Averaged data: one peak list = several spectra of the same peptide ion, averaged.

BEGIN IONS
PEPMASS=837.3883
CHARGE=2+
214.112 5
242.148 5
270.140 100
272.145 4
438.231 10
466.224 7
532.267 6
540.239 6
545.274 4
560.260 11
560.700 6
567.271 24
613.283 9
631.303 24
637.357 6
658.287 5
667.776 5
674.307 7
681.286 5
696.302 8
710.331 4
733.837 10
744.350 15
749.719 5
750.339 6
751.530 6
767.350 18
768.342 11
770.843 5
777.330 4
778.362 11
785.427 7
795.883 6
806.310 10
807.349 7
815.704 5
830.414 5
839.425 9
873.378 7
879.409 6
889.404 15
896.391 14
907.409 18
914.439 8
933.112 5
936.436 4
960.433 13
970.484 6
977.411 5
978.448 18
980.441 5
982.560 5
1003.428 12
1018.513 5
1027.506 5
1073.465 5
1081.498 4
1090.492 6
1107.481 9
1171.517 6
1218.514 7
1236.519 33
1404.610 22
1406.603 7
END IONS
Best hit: SFPVEAFEAEEPAPPG [99%]
PTMs: none; Elemental formula: C77H108N16O26; Intensity explained: 59%; Backbone bonds with an ion: 8 of 15; Residues whose order the peaks leave open: S1-E5, P12-A13, P14-G16
Fragment annotation: y3 = 270.140, b11 = 1236.519, y6 = 567.271, b6 = 631.303, b13 = 1404.610, b9 = 978.448, y8 = 767.350, b8 = 907.409, b8-H2O = 889.404, y9 = 896.391, b9-H2O = 960.433, b5 = 560.260, y8+i = 768.342, b7 = 778.362, y5 = 438.231, b6-H2O = 613.283, b10 = 1107.481, y7 = 696.302, b11-H2O = 1218.514, a5 = 532.267, a8 = 879.409

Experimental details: The sample originates from Zea mays. Precursors were fragmented using CID.